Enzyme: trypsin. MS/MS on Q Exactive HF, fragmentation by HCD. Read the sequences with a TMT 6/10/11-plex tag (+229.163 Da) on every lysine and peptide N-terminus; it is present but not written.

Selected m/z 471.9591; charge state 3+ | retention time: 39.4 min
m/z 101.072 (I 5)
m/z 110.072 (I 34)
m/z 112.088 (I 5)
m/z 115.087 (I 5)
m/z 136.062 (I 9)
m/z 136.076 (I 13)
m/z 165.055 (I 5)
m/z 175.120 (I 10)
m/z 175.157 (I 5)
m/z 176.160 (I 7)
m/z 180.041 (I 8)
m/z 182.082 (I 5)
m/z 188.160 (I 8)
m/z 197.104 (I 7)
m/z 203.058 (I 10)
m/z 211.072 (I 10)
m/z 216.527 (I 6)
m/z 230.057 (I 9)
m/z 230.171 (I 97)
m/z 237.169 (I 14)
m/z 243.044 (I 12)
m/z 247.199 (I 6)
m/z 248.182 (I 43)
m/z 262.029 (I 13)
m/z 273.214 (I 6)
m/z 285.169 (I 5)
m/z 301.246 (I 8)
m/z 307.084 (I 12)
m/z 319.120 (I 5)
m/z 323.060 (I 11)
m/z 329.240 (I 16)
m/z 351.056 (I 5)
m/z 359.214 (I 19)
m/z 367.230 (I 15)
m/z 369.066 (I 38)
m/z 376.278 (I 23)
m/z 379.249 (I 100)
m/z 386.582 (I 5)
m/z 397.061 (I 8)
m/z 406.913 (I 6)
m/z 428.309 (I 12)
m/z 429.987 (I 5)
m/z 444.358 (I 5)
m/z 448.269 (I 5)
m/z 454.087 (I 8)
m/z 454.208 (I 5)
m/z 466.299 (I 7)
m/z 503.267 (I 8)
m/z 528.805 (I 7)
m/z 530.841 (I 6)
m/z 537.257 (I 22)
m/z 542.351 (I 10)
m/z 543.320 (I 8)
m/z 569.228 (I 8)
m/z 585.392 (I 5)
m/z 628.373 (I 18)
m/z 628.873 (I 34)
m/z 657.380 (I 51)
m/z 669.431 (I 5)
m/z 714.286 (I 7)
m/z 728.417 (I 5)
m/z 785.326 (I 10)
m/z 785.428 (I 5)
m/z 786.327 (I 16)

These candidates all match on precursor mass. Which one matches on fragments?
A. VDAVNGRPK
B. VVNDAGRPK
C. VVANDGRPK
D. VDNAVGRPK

Which one? B, VVNDAGRPK. b and y ion matches: 6 for A, 9 for B, 7 for C and 6 for D.

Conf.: 0.99
Matched peaks: 376.278 -> y1, 237.169 -> y2++, 379.249 -> y5++, 543.320 -> y8++, 329.240 -> b1, 428.309 -> b2, 542.351 -> b3, 657.380 -> b4, 728.417 -> b5, 669.431 -> y4-NH3, 301.246 -> a1, 285.169 -> AGR internal, 112.088 -> immonium R-NH3, 230.171 -> whole tag